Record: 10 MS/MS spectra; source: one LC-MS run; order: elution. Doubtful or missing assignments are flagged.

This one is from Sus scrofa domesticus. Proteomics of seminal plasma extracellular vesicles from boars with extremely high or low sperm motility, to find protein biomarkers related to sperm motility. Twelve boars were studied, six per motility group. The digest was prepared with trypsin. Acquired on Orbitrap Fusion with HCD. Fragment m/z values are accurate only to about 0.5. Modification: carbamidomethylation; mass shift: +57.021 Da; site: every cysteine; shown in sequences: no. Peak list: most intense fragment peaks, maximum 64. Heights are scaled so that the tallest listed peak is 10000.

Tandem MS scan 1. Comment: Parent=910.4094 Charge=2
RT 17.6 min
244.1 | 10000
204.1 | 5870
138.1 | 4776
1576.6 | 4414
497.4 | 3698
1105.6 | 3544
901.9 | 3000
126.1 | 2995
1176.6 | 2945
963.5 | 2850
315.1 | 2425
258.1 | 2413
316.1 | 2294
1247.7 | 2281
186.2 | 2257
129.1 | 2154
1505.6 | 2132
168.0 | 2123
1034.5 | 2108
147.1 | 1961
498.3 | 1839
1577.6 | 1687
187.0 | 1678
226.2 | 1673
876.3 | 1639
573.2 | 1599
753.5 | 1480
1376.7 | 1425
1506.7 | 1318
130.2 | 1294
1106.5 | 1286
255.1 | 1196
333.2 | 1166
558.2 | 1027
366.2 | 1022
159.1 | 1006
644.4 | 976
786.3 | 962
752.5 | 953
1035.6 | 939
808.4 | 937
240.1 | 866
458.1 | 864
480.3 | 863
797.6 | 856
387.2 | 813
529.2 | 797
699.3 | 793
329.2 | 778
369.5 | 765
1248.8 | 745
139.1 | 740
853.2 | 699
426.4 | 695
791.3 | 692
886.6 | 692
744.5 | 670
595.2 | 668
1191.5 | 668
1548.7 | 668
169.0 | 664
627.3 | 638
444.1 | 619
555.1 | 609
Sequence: not identified

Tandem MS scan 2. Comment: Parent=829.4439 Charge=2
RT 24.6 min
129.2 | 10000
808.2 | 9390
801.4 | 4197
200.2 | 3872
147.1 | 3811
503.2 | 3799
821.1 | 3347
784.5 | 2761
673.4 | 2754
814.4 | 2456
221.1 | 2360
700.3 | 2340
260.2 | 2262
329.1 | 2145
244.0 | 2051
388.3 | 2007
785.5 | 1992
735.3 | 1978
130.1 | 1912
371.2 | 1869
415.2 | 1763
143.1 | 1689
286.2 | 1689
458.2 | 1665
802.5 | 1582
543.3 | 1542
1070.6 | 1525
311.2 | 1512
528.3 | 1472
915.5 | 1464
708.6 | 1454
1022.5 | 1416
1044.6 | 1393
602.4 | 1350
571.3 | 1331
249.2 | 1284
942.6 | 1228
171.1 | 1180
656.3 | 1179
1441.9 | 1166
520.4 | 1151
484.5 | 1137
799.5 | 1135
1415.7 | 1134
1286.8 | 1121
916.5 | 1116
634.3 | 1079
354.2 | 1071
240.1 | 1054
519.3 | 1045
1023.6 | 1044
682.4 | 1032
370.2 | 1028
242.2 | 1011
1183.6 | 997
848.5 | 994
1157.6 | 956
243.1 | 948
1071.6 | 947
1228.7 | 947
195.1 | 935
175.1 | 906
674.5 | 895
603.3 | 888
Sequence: AKEELER[Deamidated]QAVDQIK
How sure: probable
Precursor error: +3.0 ppm
Bonds covered: 12 of 13
Peak identities:
129.2 | 10000 y1-H2O
808.2 | 9390 ?
801.4 | 4197 y7
200.2 | 3872 b2
147.1 | 3811 y1
503.2 | 3799 y4
821.1 | 3347 ?
784.5 | 2761 y7-NH3
673.4 | 2754 y6
814.4 | 2456 ?
221.1 | 2360 ?
700.3 | 2340 b6
260.2 | 2262 y2
329.1 | 2145 b3
244.0 | 2051 ?
388.3 | 2007 y3
785.5 | 1992 ?
735.3 | 1978 ?
130.1 | 1912 ?
371.2 | 1869 ?
415.2 | 1763 ?
143.1 | 1689 ?
286.2 | 1689 ?
458.2 | 1665 b4
802.5 | 1582 y7 isotope
543.3 | 1542 a5
1070.6 | 1525 ?
311.2 | 1512 b3-H2O
528.3 | 1472 ?
915.5 | 1464 ?
708.6 | 1454 ?
1022.5 | 1416 ?
1044.6 | 1393 ?
602.4 | 1350 y5
571.3 | 1331 b5
249.2 | 1284 ?
942.6 | 1228 ?
171.1 | 1180 ?
656.3 | 1179 y6-NH3 or y11-H2O++
1441.9 | 1166 ?
520.4 | 1151 ?
484.5 | 1137 ?
799.5 | 1135 ?
1415.7 | 1134 ?
1286.8 | 1121 ?
916.5 | 1116 ?
634.3 | 1079 ?
354.2 | 1071 ?
240.1 | 1054 ?
519.3 | 1045 ?
1023.6 | 1044 ?
682.4 | 1032 b6-H2O
370.2 | 1028 y3-H2O
242.2 | 1011 y2-H2O
1183.6 | 997 ?
848.5 | 994 ?
1157.6 | 956 ?
243.1 | 948 ?
1071.6 | 947 ?
1228.7 | 947 ?
195.1 | 935 ?
175.1 | 906 ?
674.5 | 895 y6 isotope
603.3 | 888 ?

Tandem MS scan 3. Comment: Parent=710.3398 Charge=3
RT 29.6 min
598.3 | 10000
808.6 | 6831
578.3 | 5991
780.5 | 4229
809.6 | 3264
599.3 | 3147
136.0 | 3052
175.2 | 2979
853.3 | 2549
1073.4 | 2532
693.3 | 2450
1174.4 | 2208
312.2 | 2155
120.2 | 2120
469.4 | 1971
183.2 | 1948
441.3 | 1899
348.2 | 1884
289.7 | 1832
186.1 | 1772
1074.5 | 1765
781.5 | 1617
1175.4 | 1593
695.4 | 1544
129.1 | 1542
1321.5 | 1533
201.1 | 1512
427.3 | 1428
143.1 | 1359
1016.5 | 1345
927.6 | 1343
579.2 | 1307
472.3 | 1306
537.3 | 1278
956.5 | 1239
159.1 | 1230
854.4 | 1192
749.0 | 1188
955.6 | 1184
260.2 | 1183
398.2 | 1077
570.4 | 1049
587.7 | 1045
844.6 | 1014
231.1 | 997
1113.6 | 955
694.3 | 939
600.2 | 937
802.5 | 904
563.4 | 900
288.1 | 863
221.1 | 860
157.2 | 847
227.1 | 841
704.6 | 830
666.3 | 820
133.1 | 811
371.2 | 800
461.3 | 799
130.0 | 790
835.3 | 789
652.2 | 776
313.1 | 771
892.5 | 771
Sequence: RGIAAEPLFTGYCN[Deamidated]HEHR
How sure: secure
Precursor error: +3.2 ppm
Bonds covered: 13 of 17
Peak identities:
598.3 | 10000 b6
808.6 | 6831 b8
578.3 | 5991 y4
780.5 | 4229 a8
809.6 | 3264 b8 isotope
599.3 | 3147 b6 isotope
136.0 | 3052 immonium Y
175.2 | 2979 y1
853.3 | 2549 y6
1073.4 | 2532 y8
693.3 | 2450 y5
1174.4 | 2208 y9
312.2 | 2155 y2
120.2 | 2120 immonium F
469.4 | 1971 b5 or b9-H2O++
183.2 | 1948 ?
441.3 | 1899 y3
348.2 | 1884 b7++
289.7 | 1832 y4++
186.1 | 1772 a2
1074.5 | 1765 y8 isotope
781.5 | 1617 ?
1175.4 | 1593 y9 isotope
695.4 | 1544 b7
129.1 | 1542 a1
1321.5 | 1533 y10
201.1 | 1512 ?
427.3 | 1428 y6++
143.1 | 1359 ?
1016.5 | 1345 y7
927.6 | 1343 ?
579.2 | 1307 y4 isotope
472.3 | 1306 ?
537.3 | 1278 y8++
956.5 | 1239 ?
159.1 | 1230 ?
854.4 | 1192 y6 isotope
749.0 | 1188 ?
955.6 | 1184 b9
260.2 | 1183 ?
398.2 | 1077 b4
570.4 | 1049 a6
587.7 | 1045 y9++
844.6 | 1014 ?
231.1 | 997 ?
1113.6 | 955 b11
694.3 | 939 y5 isotope
600.2 | 937 ?
802.5 | 904 ?
563.4 | 900 ?
288.1 | 863 ?
221.1 | 860 y3++
157.2 | 847 ?
227.1 | 841 ?
704.6 | 830 precursor-H2O+++
666.3 | 820 ?
133.1 | 811 ?
371.2 | 800 ?
461.3 | 799 ?
130.0 | 790 ?
835.3 | 789 y6-H2O
652.2 | 776 ?
313.1 | 771 ?
892.5 | 771 ?

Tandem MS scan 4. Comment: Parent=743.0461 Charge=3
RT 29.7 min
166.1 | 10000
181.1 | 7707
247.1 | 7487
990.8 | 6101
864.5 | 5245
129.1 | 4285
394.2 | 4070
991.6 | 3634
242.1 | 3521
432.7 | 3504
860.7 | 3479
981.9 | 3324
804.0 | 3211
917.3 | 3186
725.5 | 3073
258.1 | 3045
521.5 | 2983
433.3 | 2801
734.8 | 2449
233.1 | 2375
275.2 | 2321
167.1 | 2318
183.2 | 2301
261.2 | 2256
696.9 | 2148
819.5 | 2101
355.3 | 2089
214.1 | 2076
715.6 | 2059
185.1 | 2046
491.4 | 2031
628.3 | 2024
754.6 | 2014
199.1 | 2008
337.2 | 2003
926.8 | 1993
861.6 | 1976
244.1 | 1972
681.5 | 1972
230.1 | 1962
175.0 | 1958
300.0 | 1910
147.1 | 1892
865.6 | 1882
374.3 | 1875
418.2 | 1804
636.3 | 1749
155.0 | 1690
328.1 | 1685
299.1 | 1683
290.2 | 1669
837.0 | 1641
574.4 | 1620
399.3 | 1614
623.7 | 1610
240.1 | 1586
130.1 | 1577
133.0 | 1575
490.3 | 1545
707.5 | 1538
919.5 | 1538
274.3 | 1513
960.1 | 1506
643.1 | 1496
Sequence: VM[Oxidation]FLLVDKETDKYHSEQK via the M+1 peak
How sure: secure
Bonds covered: 11 of 17
Peak identities:
166.1 | 10000 ?
181.1 | 7707 ?
247.1 | 7487 b2
990.8 | 6101 y16++
864.5 | 5245 ?
129.1 | 4285 y1-H2O
394.2 | 4070 b3
991.6 | 3634 ?
242.1 | 3521 ?
432.7 | 3504 ?
860.7 | 3479 y14++
981.9 | 3324 ?
804.0 | 3211 y13++
917.3 | 3186 y15++
725.5 | 3073 ?
258.1 | 3045 ?
521.5 | 2983 ?
433.3 | 2801 ?
734.8 | 2449 ?
233.1 | 2375 ?
275.2 | 2321 y2
167.1 | 2318 ?
183.2 | 2301 ?
261.2 | 2256 ?
696.9 | 2148 y11++
819.5 | 2101 ?
355.3 | 2089 ?
214.1 | 2076 ?
715.6 | 2059 ?
185.1 | 2046 ?
491.4 | 2031 y4
628.3 | 2024 y5
754.6 | 2014 y12++
199.1 | 2008 ?
337.2 | 2003 ?
926.8 | 1993 ?
861.6 | 1976 ?
244.1 | 1972 ?
681.5 | 1972 ?
230.1 | 1962 ?
175.0 | 1958 ?
300.0 | 1910 ?
147.1 | 1892 y1
865.6 | 1882 ?
374.3 | 1875 ?
418.2 | 1804 ?
636.3 | 1749 ?
155.0 | 1690 ?
328.1 | 1685 ?
299.1 | 1683 ?
290.2 | 1669 ?
837.0 | 1641 ?
574.4 | 1620 ?
399.3 | 1614 ?
623.7 | 1610 ?
240.1 | 1586 ?
130.1 | 1577 ?
133.0 | 1575 ?
490.3 | 1545 ?
707.5 | 1538 ?
919.5 | 1538 y7
274.3 | 1513 ?
960.1 | 1506 ?
643.1 | 1496 ?

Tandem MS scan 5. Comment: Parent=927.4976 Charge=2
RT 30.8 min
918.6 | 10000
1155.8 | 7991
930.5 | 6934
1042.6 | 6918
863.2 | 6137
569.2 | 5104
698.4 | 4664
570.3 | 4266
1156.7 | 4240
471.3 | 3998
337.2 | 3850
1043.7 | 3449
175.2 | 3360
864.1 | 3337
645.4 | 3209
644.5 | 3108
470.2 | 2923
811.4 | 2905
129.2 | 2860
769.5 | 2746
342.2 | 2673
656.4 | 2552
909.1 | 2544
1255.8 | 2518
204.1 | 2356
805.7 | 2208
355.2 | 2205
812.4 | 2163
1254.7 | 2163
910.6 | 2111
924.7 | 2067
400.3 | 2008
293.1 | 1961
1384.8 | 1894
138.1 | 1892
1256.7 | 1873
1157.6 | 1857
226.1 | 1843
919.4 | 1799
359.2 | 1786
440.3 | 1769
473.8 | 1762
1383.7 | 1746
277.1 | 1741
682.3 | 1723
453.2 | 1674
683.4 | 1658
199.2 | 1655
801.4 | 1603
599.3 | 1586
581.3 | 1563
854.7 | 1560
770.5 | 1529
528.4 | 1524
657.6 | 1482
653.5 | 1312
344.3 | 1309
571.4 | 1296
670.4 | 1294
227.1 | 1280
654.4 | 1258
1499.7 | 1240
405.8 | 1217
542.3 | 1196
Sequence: KPEDEVLICIQ[Deamidated]QRPK
How sure: probable
Also possible: KPEDEVLICIQQ[Deamidated]RPK (outside chance)
Precursor error: +4.8 ppm
Bonds covered: 10 of 14
Peak identities for the leading candidate:
918.6 | 10000 precursor-H2O++
1155.8 | 7991 ?
930.5 | 6934 y7
1042.6 | 6918 ?
863.2 | 6137 ?
569.2 | 5104 ?
698.4 | 4664 b6
570.3 | 4266 ?
1156.7 | 4240 y9
471.3 | 3998 ?
337.2 | 3850 b3-H2O
1043.7 | 3449 ?
175.2 | 3360 ?
864.1 | 3337 ?
645.4 | 3209 ?
644.5 | 3108 ?
470.2 | 2923 b4
811.4 | 2905 b7
129.2 | 2860 y1-H2O
769.5 | 2746 ?
342.2 | 2673 ?
656.4 | 2552 ?
909.1 | 2544 ?
1255.8 | 2518 y10
204.1 | 2356 ?
805.7 | 2208 ?
355.2 | 2205 b3
812.4 | 2163 ?
1254.7 | 2163 ?
910.6 | 2111 ?
924.7 | 2067 ?
400.3 | 2008 y3
293.1 | 1961 ?
1384.8 | 1894 y11
138.1 | 1892 ?
1256.7 | 1873 y10 isotope
1157.6 | 1857 y9 isotope
226.1 | 1843 b2
919.4 | 1799 ?
359.2 | 1786 ?
440.3 | 1769 ?
473.8 | 1762 ?
1383.7 | 1746 ?
277.1 | 1741 ?
682.3 | 1723 ?
453.2 | 1674 b4-NH3
683.4 | 1658 ?
199.2 | 1655 ?
801.4 | 1603 ?
599.3 | 1586 b5
581.3 | 1563 b5-H2O
854.7 | 1560 b14++ or y14-H2O++
770.5 | 1529 y6
528.4 | 1524 y4
657.6 | 1482 ?
653.5 | 1312 ?
344.3 | 1309 ?
571.4 | 1296 ?
670.4 | 1294 a6
227.1 | 1280 ?
654.4 | 1258 ?
1499.7 | 1240 y12
405.8 | 1217 ?
542.3 | 1196 ?

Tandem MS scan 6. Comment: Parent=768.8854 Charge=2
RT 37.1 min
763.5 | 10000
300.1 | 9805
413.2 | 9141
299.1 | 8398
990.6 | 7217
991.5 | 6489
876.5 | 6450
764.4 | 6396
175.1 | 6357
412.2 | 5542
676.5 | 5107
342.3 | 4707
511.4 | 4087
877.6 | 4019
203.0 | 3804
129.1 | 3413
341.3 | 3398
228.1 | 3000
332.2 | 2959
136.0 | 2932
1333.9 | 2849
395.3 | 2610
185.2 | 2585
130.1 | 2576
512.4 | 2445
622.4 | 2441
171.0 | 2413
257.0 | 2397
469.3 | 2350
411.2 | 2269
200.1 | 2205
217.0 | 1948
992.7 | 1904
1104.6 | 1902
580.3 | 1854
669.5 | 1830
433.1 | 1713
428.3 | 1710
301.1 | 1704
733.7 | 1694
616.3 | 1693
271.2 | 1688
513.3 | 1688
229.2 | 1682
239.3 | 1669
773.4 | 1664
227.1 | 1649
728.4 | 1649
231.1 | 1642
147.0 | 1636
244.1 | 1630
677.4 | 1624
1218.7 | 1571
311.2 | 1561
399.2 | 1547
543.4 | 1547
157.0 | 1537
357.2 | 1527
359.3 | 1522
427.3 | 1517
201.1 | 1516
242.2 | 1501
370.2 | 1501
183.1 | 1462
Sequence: TTDDLNLSTSEALR via the M+1 peak
How sure: secure
Bonds covered: 8 of 13
Peak identities:
763.5 | 10000 y7
300.1 | 9805 b3-H2O
413.2 | 9141 ?
299.1 | 8398 ?
990.6 | 7217 y9
991.5 | 6489 ?
876.5 | 6450 y8
764.4 | 6396 y7 isotope
175.1 | 6357 y1 or a2
412.2 | 5542 ?
676.5 | 5107 y6
342.3 | 4707 ?
511.4 | 4087 ?
877.6 | 4019 y8 isotope
203.0 | 3804 b2
129.1 | 3413 ?
341.3 | 3398 y3-H2O
228.1 | 3000 ?
332.2 | 2959 ?
136.0 | 2932 ?
1333.9 | 2849 y12
395.3 | 2610 ?
185.2 | 2585 b2-H2O
130.1 | 2576 ?
512.4 | 2445 ?
622.4 | 2441 ?
171.0 | 2413 ?
257.0 | 2397 ?
469.3 | 2350 ?
411.2 | 2269 ?
200.1 | 2205 ?
217.0 | 1948 ?
992.7 | 1904 ?
1104.6 | 1902 ?
580.3 | 1854 ?
669.5 | 1830 ?
433.1 | 1713 b4
428.3 | 1710 ?
301.1 | 1704 ?
733.7 | 1694 ?
616.3 | 1693 ?
271.2 | 1688 y2-NH3
513.3 | 1688 ?
229.2 | 1682 ?
239.3 | 1669 ?
773.4 | 1664 b7
227.1 | 1649 ?
728.4 | 1649 ?
231.1 | 1642 ?
147.0 | 1636 ?
244.1 | 1630 ?
677.4 | 1624 y6 isotope
1218.7 | 1571 y11
311.2 | 1561 ?
399.2 | 1547 ?
543.4 | 1547 ?
157.0 | 1537 y1-H2O
357.2 | 1527 ?
359.3 | 1522 y3
427.3 | 1517 ?
201.1 | 1516 ?
242.2 | 1501 ?
370.2 | 1501 ?
183.1 | 1462 ?

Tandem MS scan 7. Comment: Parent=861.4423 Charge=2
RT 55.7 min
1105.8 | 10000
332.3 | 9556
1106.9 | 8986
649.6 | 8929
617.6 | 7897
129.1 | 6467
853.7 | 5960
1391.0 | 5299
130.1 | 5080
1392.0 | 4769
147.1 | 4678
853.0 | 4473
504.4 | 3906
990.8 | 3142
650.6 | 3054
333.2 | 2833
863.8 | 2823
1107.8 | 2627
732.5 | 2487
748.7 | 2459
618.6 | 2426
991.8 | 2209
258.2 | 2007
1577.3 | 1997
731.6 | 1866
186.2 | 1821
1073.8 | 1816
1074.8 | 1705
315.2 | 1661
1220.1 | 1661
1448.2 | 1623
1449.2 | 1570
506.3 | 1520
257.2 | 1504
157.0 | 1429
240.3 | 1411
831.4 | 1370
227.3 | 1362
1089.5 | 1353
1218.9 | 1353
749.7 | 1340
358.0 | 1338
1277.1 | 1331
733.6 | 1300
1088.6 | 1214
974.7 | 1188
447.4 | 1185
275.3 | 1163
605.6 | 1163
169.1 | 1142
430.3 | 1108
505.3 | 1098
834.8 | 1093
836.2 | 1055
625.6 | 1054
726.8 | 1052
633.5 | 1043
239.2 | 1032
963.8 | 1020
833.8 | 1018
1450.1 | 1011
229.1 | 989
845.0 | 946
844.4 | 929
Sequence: RYTLN[Deamidated]VLEDLGDGQK
How sure: probable
Precursor error: +4.0 ppm
Bonds covered: 9 of 14
Peak identities:
1105.8 | 10000 b9
332.3 | 9556 y3
1106.9 | 8986 ?
649.6 | 8929 b5
617.6 | 7897 y6
129.1 | 6467 ?
853.7 | 5960 ?
1391.0 | 5299 b12
130.1 | 5080 ?
1392.0 | 4769 b12 isotope
147.1 | 4678 y1
853.0 | 4473 ?
504.4 | 3906 y5
990.8 | 3142 b8
650.6 | 3054 b5 isotope
333.2 | 2833 ?
863.8 | 2823 ?
1107.8 | 2627 ?
732.5 | 2487 y7
748.7 | 2459 b6
618.6 | 2426 y6 isotope
991.8 | 2209 b8 isotope
258.2 | 2007 ?
1577.3 | 1997 ?
731.6 | 1866 b6-NH3
186.2 | 1821 ?
1073.8 | 1816 y10
1074.8 | 1705 ?
315.2 | 1661 ?
1220.1 | 1661 ?
1448.2 | 1623 b13
1449.2 | 1570 b13 isotope
506.3 | 1520 ?
257.2 | 1504 y2-H2O
157.0 | 1429 ?
240.3 | 1411 ?
831.4 | 1370 ?
227.3 | 1362 ?
1089.5 | 1353 ?
1218.9 | 1353 b10
749.7 | 1340 b6 isotope
358.0 | 1338 ?
1277.1 | 1331 ?
733.6 | 1300 y7 isotope
1088.6 | 1214 b9-NH3
974.7 | 1188 y9
447.4 | 1185 y4
275.3 | 1163 y2
605.6 | 1163 ?
169.1 | 1142 ?
430.3 | 1108 y4-NH3
505.3 | 1098 y5 isotope
834.8 | 1093 ?
836.2 | 1055 ?
625.6 | 1054 ?
726.8 | 1052 ?
633.5 | 1043 ?
239.2 | 1032 ?
963.8 | 1020 ?
833.8 | 1018 ?
1450.1 | 1011 ?
229.1 | 989 ?
845.0 | 946 ?
844.4 | 929 ?

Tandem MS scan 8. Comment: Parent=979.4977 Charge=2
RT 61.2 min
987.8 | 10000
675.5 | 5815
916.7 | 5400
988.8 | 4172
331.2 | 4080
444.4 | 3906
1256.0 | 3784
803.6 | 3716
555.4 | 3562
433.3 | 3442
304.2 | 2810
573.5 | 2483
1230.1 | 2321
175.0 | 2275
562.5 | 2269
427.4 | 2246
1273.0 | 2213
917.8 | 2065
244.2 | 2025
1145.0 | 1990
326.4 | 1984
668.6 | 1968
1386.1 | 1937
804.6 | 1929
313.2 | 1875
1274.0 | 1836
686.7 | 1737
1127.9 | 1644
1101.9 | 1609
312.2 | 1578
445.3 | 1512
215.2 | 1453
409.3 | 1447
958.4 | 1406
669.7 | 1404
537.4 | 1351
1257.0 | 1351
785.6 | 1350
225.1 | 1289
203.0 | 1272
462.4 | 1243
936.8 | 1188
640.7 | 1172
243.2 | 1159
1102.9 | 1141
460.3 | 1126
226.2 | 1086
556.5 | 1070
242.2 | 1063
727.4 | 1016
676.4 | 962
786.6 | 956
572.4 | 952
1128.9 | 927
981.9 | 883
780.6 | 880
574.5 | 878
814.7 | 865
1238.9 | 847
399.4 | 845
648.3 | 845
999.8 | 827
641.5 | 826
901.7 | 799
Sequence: ELSDQIQR[Deamidated]ALQLEEER
How sure: secure
Precursor error: +2.9 ppm
Bonds covered: 11 of 15
Peak identities:
987.8 | 10000 y8
675.5 | 5815 y5
916.7 | 5400 y7
988.8 | 4172 y8 isotope
331.2 | 4080 ?
444.4 | 3906 ?
1256.0 | 3784 ?
803.6 | 3716 y6
555.4 | 3562 b5-H2O
433.3 | 3442 y3
304.2 | 2810 y2
573.5 | 2483 b5
1230.1 | 2321 ?
175.0 | 2275 ?
562.5 | 2269 y4
427.4 | 2246 b4-H2O
1273.0 | 2213 y10
917.8 | 2065 y7 isotope
244.2 | 2025 ?
1145.0 | 1990 y9
326.4 | 1984 ?
668.6 | 1968 b6-H2O
1386.1 | 1937 y11
804.6 | 1929 y6 isotope
313.2 | 1875 ?
1274.0 | 1836 y10 isotope
686.7 | 1737 b6
1127.9 | 1644 ?
1101.9 | 1609 ?
312.2 | 1578 ?
445.3 | 1512 ?
215.2 | 1453 a2
409.3 | 1447 ?
958.4 | 1406 ?
669.7 | 1404 ?
537.4 | 1351 ?
1257.0 | 1351 ?
785.6 | 1350 y6-H2O
225.1 | 1289 ?
203.0 | 1272 ?
462.4 | 1243 ?
936.8 | 1188 ?
640.7 | 1172 ?
243.2 | 1159 b2
1102.9 | 1141 ?
460.3 | 1126 ?
226.2 | 1086 ?
556.5 | 1070 ?
242.2 | 1063 ?
727.4 | 1016 ?
676.4 | 962 y5 isotope
786.6 | 956 ?
572.4 | 952 ?
1128.9 | 927 ?
981.9 | 883 ?
780.6 | 880 ?
574.5 | 878 b5 isotope
814.7 | 865 b7
1238.9 | 847 ?
399.4 | 845 ?
648.3 | 845 ?
999.8 | 827 ?
641.5 | 826 ?
901.7 | 799 ?

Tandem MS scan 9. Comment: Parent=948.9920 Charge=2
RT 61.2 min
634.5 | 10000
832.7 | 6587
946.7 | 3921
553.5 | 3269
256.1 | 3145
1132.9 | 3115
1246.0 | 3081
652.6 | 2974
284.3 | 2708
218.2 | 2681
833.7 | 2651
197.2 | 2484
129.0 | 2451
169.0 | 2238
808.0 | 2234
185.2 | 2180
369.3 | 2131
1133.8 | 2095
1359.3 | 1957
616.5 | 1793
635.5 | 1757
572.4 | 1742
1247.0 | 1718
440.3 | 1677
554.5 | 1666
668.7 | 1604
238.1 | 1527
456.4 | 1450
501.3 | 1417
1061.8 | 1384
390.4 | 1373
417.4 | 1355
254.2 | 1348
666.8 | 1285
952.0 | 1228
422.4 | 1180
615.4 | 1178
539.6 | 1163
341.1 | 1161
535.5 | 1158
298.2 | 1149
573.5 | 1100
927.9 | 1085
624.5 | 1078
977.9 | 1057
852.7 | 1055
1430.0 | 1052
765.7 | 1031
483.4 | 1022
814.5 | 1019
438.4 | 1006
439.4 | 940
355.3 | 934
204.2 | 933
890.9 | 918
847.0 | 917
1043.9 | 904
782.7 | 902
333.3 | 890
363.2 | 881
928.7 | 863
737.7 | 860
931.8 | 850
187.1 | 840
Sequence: VPSPSALLADNPTPFGN[Deamidated]AK
How sure: secure
Precursor error: +3.5 ppm
Bonds covered: 13 of 18
Peak identities:
634.5 | 10000 y6
832.7 | 6587 y8
946.7 | 3921 y9
553.5 | 3269 ?
256.1 | 3145 a3
1132.9 | 3115 y11
1246.0 | 3081 y12
652.6 | 2974 b7
284.3 | 2708 b3
218.2 | 2681 y2
833.7 | 2651 y8 isotope
197.2 | 2484 b2
129.0 | 2451 ?
169.0 | 2238 ?
808.0 | 2234 ?
185.2 | 2180 ?
369.3 | 2131 ?
1133.8 | 2095 y11 isotope
1359.3 | 1957 ?
616.5 | 1793 y6-H2O
635.5 | 1757 y6 isotope
572.4 | 1742 ?
1247.0 | 1718 y12 isotope
440.3 | 1677 ?
554.5 | 1666 ?
668.7 | 1604 ?
238.1 | 1527 ?
456.4 | 1450 ?
501.3 | 1417 ?
1061.8 | 1384 y10
390.4 | 1373 y4
417.4 | 1355 ?
254.2 | 1348 ?
666.8 | 1285 ?
952.0 | 1228 ?
422.4 | 1180 ?
615.4 | 1178 ?
539.6 | 1163 b6
341.1 | 1161 ?
535.5 | 1158 ?
298.2 | 1149 ?
573.5 | 1100 ?
927.9 | 1085 ?
624.5 | 1078 a7
977.9 | 1057 ?
852.7 | 1055 ?
1430.0 | 1052 y14
765.7 | 1031 b8
483.4 | 1022 ?
814.5 | 1019 y8-H2O
438.4 | 1006 ?
439.4 | 940 ?
355.3 | 934 ?
204.2 | 933 ?
890.9 | 918 ?
847.0 | 917 ?
1043.9 | 904 ?
782.7 | 902 ?
333.3 | 890 y3
363.2 | 881 ?
928.7 | 863 ?
737.7 | 860 a8
931.8 | 850 ?
187.1 | 840 ?

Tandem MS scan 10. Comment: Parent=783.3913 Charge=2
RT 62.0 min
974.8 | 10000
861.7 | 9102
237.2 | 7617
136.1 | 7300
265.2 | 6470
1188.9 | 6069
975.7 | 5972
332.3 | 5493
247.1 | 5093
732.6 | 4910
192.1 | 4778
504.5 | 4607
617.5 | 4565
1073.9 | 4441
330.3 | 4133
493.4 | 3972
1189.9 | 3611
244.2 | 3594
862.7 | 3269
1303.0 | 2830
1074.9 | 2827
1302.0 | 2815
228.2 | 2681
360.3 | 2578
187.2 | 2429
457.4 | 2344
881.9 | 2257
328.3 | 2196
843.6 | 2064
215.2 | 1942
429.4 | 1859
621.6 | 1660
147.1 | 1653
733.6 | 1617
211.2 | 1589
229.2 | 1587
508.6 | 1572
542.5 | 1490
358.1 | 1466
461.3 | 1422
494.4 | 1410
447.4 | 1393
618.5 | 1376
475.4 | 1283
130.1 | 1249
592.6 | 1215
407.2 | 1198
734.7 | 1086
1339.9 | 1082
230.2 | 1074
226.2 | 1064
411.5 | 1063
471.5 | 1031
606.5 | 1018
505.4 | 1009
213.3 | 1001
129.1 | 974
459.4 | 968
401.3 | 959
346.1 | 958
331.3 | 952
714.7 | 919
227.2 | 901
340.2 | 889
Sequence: YTLN[Deamidated]VLEDLGDGQK
How sure: secure
Precursor error: +3.8 ppm
Bonds covered: 11 of 13
Peak identities:
974.8 | 10000 y9
861.7 | 9102 y8
237.2 | 7617 a2
136.1 | 7300 ?
265.2 | 6470 b2
1188.9 | 6069 y11
975.7 | 5972 y9 isotope
332.3 | 5493 y3
247.1 | 5093 ?
732.6 | 4910 y7
192.1 | 4778 ?
504.5 | 4607 y5
617.5 | 4565 y6
1073.9 | 4441 y10
330.3 | 4133 ?
493.4 | 3972 b4
1189.9 | 3611 y11 isotope
244.2 | 3594 ?
862.7 | 3269 y8 isotope
1303.0 | 2830 y12 isotope
1074.9 | 2827 y10 isotope
1302.0 | 2815 y12
228.2 | 2681 ?
360.3 | 2578 b3-H2O
187.2 | 2429 ?
457.4 | 2344 ?
881.9 | 2257 ?
328.3 | 2196 ?
843.6 | 2064 y8-H2O
215.2 | 1942 ?
429.4 | 1859 y4-H2O
621.6 | 1660 ?
147.1 | 1653 y1
733.6 | 1617 y7 isotope
211.2 | 1589 ?
229.2 | 1587 ?
508.6 | 1572 ?
542.5 | 1490 ?
358.1 | 1466 ?
461.3 | 1422 ?
494.4 | 1410 b4 isotope
447.4 | 1393 y4
618.5 | 1376 y6 isotope
475.4 | 1283 b4-H2O
130.1 | 1249 ?
592.6 | 1215 b5
407.2 | 1198 ?
734.7 | 1086 ?
1339.9 | 1082 ?
230.2 | 1074 ?
226.2 | 1064 ?
411.5 | 1063 ?
471.5 | 1031 ?
606.5 | 1018 ?
505.4 | 1009 y5 isotope
213.3 | 1001 ?
129.1 | 974 ?
459.4 | 968 ?
401.3 | 959 ?
346.1 | 958 ?
331.3 | 952 ?
714.7 | 919 ?
227.2 | 901 ?
340.2 | 889 ?